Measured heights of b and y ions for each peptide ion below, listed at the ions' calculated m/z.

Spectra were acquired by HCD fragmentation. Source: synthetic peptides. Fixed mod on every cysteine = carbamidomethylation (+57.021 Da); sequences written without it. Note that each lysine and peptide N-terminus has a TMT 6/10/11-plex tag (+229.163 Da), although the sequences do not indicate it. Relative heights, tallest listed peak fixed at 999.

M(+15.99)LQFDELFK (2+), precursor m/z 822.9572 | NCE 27
376.276|579 "y1+"
377.206|450 "b1+"
490.290|440 "b2+"
523.344|280 "y2+"
618.348|260 "b3+"
636.428|320 "y3+"
765.471|999 "y4+"
880.444|909 "b5+"
1027.566|370 "y6+"
1122.570|180 "b7+"
1155.625|190 "y7+"
1268.709|410 "y8+"
1269.639|260 "b8+"

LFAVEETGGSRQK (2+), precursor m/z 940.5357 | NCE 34
343.254|999 "b1+"
376.276|214 "y1+"
481.783|71 "y7++"
490.323|642 "b2+"
504.334|143 "y2+"
546.304|71 "y8++"
561.360|642 "b3+"
660.435|500 "y3+"
688.872|71 "b11++"
769.412|143 "y12++"
789.471|285 "b5+"
861.510|214 "y6+"
918.513|500 "b6+"
962.558|285 "y7+"
1091.601|214 "y8+"
1220.643|214 "y9+"
1319.712|143 "y10+"
1390.749|143 "y11+"
1537.817|214 "y12+"

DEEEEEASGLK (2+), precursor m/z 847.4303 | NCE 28
345.197|779 "b1+"
376.276|999 "y1+"
474.240|490 "b2+"
489.360|150 "y2+"
546.381|440 "y3+"
603.282|519 "b3+"
633.413|559 "y4+"
704.450|749 "y5+"
732.325|490 "b4+"
833.493|480 "y6+"
861.368|529 "b5+"
962.536|330 "y7+"
990.410|529 "b6+"
1061.447|340 "b7+"
1091.578|200 "y8+"
1148.479|330 "b8+"
1205.501|150 "b9+"
1220.621|270 "y9+"
1318.585|280 "b10+"
1349.663|170 "y10+"

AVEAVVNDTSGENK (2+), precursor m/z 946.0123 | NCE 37
301.207|819 "b1+"
376.276|320 "y1+"
400.276|490 "b2+"
490.319|370 "y2+"
529.318|869 "b3+"
600.355|999 "b4+"
619.361|80 "y3+"
676.383|200 "y4+"
699.424|669 "b5+"
763.415|180 "y5+"
798.492|240 "b6+"
864.462|330 "y6+"
912.535|70 "b7+"
979.489|100 "y7+"
1027.562|150 "b8+"
1093.532|190 "y8+"
1128.610|30 "b9+"
1192.601|170 "y9+"
1215.642|20 "b10+"
1272.663|10 "b11+"
1291.669|60 "y10+"
1362.706|60 "y11+"
1401.706|20 "b12+"
1491.749|50 "y12+"
1515.749|10 "b13+"
1590.817|20 "y13+"

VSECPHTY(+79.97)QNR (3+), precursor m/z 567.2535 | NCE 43
175.119|649 "y1+"
289.162|180 "y2+"
416.271|210 "b2+"
417.220|180 "y3+"
449.682|340 "y6++"
470.231|180 "b6++"
498.208|270 "y7++"
520.755|130 "b7++"
545.313|390 "b3+"
660.250|410 "y4+"
705.344|509 "b4+"
761.298|999 "y5+"
898.357|280 "y6+"
995.409|230 "y7+"

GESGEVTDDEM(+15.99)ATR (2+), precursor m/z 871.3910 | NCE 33
175.119|851 "y1+"
276.167|296 "y2+"
287.192|333 "b1+"
347.204|333 "y3+"
416.234|962 "b2+"
494.239|148 "y4+"
503.266|333 "b3+"
560.288|999 "b4+"
623.282|555 "y5+"
689.330|888 "b5+"
738.309|407 "y6+"
788.399|666 "b6+"
889.446|222 "b7+"
1004.473|740 "b8+"
1119.500|888 "b9+"
1248.543|222 "b10+"

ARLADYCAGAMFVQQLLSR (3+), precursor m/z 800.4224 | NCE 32
175.119|120 "y1+"
262.151|120 "y2+"
285.700|20 "b3++"
301.207|30 "b1+"
375.235|100 "y3+"
378.732|999 "b5++"
422.256|30 "y7++"
460.264|80 "b6++"
488.319|120 "y4+"
495.790|30 "y8++"
540.279|290 "b7++"
561.310|30 "y9++"
575.797|270 "b8++"
604.308|569 "b9++"
616.378|230 "y5+"
639.827|879 "b10++"
705.347|659 "b11++"
744.436|460 "y6+"
756.457|90 "b5+"
828.415|260 "b13++"
843.505|450 "y7+"
892.445|120 "b14++"
919.520|30 "b6+"
956.474|90 "b15++"
990.573|400 "y8+"
1013.016|60 "b16++"
1069.558|30 "b17++"
1121.614|320 "y9+"
1192.651|50 "y10+"
1207.609|40 "b9+"
1249.672|150 "y11+"
1278.646|50 "b10+"
1320.709|70 "y12+"
1409.687|30 "b11+"
1643.803|70 "y14+"

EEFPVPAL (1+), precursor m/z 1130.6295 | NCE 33
203.139|10 "y2+"
300.192|370 "y3+"
359.213|230 "b1+"
399.260|10 "y4+"
488.255|779 "b2+"
496.313|40 "y5+"
635.324|999 "b3+"
643.381|30 "y6+"
732.377|599 "b4+"
831.445|869 "b5+"
928.498|10 "b6+"
999.535|70 "b7+"